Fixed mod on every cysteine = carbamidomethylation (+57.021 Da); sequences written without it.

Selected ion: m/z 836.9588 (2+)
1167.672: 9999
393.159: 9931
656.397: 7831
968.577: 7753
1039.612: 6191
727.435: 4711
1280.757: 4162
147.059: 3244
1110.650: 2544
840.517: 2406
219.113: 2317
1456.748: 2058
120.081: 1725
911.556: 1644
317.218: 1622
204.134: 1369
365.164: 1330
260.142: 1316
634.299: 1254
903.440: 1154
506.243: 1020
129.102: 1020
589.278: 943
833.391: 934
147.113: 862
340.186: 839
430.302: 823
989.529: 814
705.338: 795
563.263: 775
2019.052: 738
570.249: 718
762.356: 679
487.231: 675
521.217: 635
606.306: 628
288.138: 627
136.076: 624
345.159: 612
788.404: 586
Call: [+43.0058]-FAMLGAAGAIAPEILGK
Estimated confidence: low, 50%
Alternative assignments: none
Explained peaks:
| m/z | ion |
|---|---|
| 147.113 | y1 |
| 204.134 | y2 |
| 317.218 | y3 |
| 430.302 | y4 |
| 656.397 | y6 |
| 727.435 | y7 |
| 840.517 | y8 |
| 911.556 | y9 |
| 968.577 | y10 |
| 1039.612 | y11 |
| 1110.650 | y12 |
| 1167.672 | y13 |
| 1280.757 | y14 |
| 393.159 | b3 |
| 506.243 | b4 |
| 563.263 | b5 |
| 634.299 | b6 |
| 705.338 | b7 |
| 762.356 | b8 |
| 833.391 | b9 |
| 129.102 | y1-H2O |
| 365.164 | a3 |
| 606.306 | a6 |
| 340.186 | int(PEI) |
| 120.081 | imm F |

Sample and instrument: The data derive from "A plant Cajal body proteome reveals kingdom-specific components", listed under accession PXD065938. The sample under study is from Nicotiana benthamiana. Peptides were produced with trypsin as the protease. Where isotope peaks gave a fragment's charge, it was converted to its singly charged m/z.